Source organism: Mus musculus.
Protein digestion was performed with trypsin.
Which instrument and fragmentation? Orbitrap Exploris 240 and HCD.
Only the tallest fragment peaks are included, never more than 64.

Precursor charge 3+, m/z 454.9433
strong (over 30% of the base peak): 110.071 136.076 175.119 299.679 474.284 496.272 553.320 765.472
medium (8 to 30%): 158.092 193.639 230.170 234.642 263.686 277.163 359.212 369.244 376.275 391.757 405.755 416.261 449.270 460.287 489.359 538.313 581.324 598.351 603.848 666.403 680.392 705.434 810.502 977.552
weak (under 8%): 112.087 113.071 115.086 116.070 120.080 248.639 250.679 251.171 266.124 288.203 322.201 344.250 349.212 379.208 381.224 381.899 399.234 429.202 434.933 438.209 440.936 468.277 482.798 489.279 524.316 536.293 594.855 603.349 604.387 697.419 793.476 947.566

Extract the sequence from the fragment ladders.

The 3+ precursor ion, m/z 454.9433, has neutral mass 1361.808 Da.

The y ions, taken from the C-terminus, build up from water plus a proton (19.018):
y1 175.119: +156.101 = R
y2 288.203: +113.084 = L/I
y3 416.261: +128.058 = Q
y4 553.320: +137.059 = H
y5 666.403: +113.083 = L/I
y6 765.472: +99.069 = V
y8 977.552: +212.080 = perhaps D + P (order unknown)
Taking the last y ion from MH+ leaves 385.26 = R with the terminal +229.16

b-ion ladder, read starting at the N-terminus, from a single proton (1.007):
b? 598.351: +597.344 = unidentified residues
b? 697.419: +99.068 = V
b? 810.502: +113.083 = L/I
b? 947.566: +137.064 = H
(MH+ - H2O) less the final b ion: 397.24 = unidentified residues

From these steps alone: [TMT6plex]-R[gap 212.080]VLHQLR. Read L as L or I.

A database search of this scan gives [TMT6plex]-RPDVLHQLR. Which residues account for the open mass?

PD accounts for the 212.080 gap (calc. 212.080).
Its calculated mass is 1361.809 Da, and the precursor gives 1361.808.

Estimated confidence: confident, 99%
Ions assigned:
110.071 Imm-H
112.087 Imm-R-NH3
158.092 y1-NH3
175.119 y1
193.639 b1(2+)
230.170 cleaved tag
266.124 int HQ
277.163 y4(2+)
288.203 y2
299.679 b3(2+)
349.212 b4(2+)
379.208 int LHQ
399.234 y3-NH3
405.755 b5(2+)
416.261 y3
449.270 p-NH3(3+)
474.284 b6(2+)
489.279 y8(2+)
536.293 y4-NH3
538.313 b7(2+)
553.320 y4
581.324 b3-NH3
594.855 b8(2+)
598.351 b3
666.403 y5
680.392 b4-NH3
697.419 b4
765.472 y6
793.476 b5-NH3
810.502 b5
947.566 b6
977.552 y8